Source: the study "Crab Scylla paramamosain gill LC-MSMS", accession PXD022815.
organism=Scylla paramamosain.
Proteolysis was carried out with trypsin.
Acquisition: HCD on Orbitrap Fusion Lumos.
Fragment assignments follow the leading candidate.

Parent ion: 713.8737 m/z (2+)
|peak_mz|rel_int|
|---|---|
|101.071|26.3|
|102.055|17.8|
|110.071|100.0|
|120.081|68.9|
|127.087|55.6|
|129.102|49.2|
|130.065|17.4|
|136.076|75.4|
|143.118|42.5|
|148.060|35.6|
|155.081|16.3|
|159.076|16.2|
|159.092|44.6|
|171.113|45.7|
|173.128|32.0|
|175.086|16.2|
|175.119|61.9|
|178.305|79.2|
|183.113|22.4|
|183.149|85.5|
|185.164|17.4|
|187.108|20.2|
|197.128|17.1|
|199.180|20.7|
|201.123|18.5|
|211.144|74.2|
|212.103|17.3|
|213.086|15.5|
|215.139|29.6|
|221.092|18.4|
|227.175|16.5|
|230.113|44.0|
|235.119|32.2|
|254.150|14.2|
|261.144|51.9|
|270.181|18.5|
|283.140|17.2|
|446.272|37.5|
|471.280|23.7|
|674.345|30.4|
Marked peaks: immonium Q = 101.071, immonium E = 102.055, a2 = 143.118, y1 = 148.060, b2 = 171.113, y2 = 261.144, y4 = 471.280
Proposed sequence: GLITQEDAQPLLE
Conf.: 0.70
Alternatives: -
Precursor neutral mass: 1425.733 Da